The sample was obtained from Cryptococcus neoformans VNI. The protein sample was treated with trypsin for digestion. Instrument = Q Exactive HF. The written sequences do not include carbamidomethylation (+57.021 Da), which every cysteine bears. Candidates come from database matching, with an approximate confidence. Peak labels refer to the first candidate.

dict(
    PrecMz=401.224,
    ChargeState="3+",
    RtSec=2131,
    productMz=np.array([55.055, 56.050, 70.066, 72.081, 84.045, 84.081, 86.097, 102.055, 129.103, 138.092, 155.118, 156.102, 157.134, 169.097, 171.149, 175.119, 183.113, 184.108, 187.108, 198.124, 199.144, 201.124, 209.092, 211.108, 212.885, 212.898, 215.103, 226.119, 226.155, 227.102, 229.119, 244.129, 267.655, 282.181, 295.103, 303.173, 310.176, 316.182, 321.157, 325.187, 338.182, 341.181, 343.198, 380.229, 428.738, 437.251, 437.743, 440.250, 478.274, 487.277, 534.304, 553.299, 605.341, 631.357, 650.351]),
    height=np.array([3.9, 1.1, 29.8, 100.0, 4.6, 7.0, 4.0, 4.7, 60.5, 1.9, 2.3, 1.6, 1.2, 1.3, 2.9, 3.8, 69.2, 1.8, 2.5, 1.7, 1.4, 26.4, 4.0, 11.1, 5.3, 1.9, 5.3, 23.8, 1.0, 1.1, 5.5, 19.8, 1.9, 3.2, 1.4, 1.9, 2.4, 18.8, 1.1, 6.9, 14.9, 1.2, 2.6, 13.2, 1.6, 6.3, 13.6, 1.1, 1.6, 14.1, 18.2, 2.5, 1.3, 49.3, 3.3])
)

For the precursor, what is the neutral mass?
Multiplying (m/z − 1.00728) by 3 gives a neutral mass of 1200.650 Da.

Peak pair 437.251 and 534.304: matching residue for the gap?
Here the gap is 97.053, a match for proline (P) with its residue mass of 97.053.

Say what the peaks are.
72.081	immonium V
631.357	y5
70.066	immonium P
201.124	a2
244.129	internal-DK
316.182	y5^2
534.304	y4
338.182	y2
487.277	y8^2
437.743	y7^2
380.229	y6^2
211.108	b2-18
84.081	immonium K-17
325.187	y8^3
437.251	y3
229.119	b2
215.103	internal-VD
102.055	a1
84.045	immonium E-18
175.119	y1
650.351	b6-18
171.149	internal-VV-28
343.198	internal-VDK
187.108	internal-VD-28
553.299	b5-18
310.176	b3-18
267.655	y4^2
478.274	y8-18^2
428.738	y7-18^2
199.144	internal-VV
341.181	internal-DKP
440.250	internal-VDKP
321.157	y2-17
226.155	internal-KP

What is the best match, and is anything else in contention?
EVVDKPPVYR
Confidence: very high, 99%
Could also be: none close